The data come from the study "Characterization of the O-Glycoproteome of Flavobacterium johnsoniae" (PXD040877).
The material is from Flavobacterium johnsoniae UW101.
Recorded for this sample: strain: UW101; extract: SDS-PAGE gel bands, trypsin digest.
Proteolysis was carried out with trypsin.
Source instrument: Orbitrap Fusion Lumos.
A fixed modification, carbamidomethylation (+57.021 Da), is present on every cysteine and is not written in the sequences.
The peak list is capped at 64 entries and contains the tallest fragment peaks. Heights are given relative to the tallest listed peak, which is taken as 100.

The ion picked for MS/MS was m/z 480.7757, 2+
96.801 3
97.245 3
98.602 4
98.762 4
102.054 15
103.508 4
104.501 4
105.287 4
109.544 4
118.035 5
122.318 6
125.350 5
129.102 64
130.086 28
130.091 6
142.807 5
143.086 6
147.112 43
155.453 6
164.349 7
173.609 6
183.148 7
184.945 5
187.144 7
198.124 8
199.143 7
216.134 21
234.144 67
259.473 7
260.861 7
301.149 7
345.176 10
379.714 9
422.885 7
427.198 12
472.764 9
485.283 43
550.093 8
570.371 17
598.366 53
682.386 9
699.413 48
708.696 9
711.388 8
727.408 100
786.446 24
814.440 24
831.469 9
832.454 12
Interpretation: RISQLESK
P(correct): 95%
Cleavages seen: 4 of 7
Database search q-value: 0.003
Protein match: 2TM domain-containing protein (Fjoh_1469, A5FJX3)
Position in protein: 98-105
Taxon: Flavobacterium johnsoniae
Residues whose order the peaks leave open: R1-Q4
Annotated peaks:
  727.408 b6
  234.144 y2
  129.102 y1-H2O
  598.366 b5
  699.413 a6
  147.112 y1
  485.283 b4
  130.086 y1-NH3
  814.440 b7
  786.446 a7
  216.134 y2-H2O
  570.371 a5
  102.054 Imm-E
  345.176 y3-H2O